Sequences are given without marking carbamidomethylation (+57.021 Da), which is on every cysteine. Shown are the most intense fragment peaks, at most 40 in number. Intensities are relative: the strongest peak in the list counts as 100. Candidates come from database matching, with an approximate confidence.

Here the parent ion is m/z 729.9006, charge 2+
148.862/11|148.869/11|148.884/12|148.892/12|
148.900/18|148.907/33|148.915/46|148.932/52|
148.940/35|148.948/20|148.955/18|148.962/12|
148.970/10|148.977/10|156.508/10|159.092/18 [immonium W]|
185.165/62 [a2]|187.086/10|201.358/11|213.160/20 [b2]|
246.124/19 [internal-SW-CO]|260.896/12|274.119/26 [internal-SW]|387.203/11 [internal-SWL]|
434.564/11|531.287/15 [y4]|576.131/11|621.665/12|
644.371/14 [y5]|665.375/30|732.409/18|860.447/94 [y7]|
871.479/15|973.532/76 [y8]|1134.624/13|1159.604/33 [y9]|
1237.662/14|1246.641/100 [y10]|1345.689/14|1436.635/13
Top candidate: LVSWLESIENLR
Reliability: firm
Modified residues: none; Molecular formula: C66H107N17O20; Error: -0.8 ppm; Explained intensity: 50%; Bond coverage: 6 of 11; Observed mass: 1457.787 Da; Order not shown by the fragments: L1-V2, E6-S7, E9-R12

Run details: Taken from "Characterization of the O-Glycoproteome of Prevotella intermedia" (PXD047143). Origin (species): Prevotella intermedia ATCC 25611 = DSM 20706. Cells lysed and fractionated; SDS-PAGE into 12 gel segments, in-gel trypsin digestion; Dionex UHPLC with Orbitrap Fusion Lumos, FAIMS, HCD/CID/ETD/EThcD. Peptides were generated by digestion with trypsin. Data acquired on Orbitrap Fusion Lumos.